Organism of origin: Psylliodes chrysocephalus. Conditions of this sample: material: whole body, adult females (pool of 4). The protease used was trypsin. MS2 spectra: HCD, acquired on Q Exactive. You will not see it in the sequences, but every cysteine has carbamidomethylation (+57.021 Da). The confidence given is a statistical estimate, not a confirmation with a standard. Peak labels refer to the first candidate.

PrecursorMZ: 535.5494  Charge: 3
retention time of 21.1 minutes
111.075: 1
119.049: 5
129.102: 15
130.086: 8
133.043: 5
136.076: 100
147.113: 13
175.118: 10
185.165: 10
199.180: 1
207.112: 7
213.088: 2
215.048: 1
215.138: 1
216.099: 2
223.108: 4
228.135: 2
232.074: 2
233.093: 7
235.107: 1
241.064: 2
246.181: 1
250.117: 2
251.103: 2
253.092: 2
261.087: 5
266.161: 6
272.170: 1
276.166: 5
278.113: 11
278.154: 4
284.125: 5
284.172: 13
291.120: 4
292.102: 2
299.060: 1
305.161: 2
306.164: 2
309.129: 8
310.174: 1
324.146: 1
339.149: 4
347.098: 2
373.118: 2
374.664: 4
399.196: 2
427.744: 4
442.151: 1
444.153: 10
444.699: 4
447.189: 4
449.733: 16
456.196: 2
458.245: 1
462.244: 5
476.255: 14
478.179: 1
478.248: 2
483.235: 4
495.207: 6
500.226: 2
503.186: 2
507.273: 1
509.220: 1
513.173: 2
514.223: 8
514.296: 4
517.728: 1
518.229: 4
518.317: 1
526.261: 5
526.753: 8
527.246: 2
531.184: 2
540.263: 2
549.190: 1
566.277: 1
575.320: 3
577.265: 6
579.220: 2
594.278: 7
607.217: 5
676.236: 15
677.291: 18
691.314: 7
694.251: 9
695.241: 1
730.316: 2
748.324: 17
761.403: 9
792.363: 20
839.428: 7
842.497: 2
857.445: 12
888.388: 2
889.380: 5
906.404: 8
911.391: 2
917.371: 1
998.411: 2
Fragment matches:
ion	m/z
y1 +K	147.113
y2 +H	284.172
y3 +D	399.196
y4 +D	514.223
y5 +Y	677.291
y5^2	339.149
y6 +A	748.324
y6^2	374.664
y7 +Y	911.391
y7^2	456.196
y8 +S	998.411
b3 +CPD	373.118
b4 +A	444.153
b5 +Y	607.217
b6 +S	694.251
y1-18	129.102
y1-17	130.086
y2-18	266.161
y6-18	730.316
y7-18^2	447.189
b6-18	676.236
a1	133.043
a5	579.220
int(AY-28)	207.112
int(PD)	213.088
int(YS-28)	223.108
int(YS-18)	233.093
int(AY)	235.107
int(YS)	251.103
int(DH)	253.092
int(PDA)	284.125
int(YDDH)	531.184
immonium Y	136.076
Sequence: CPDAYSYAYDDHK
Confidence: secure
Mods: only the fixed ones; Elemental formula: C70H93N17O25S; Monoisotopic mass: 1603.6249 Da; Precursor error: +0.9 ppm; Share of listed intensity explained: 52%; Protein match: Pathogenesis-related protein 5-like (PSYICH_LOCUS6221, A0A9P0CP84); Position in protein: 218-230; Organism: Psylliodes chrysocephalus; Stretches of unproven order: C1-D3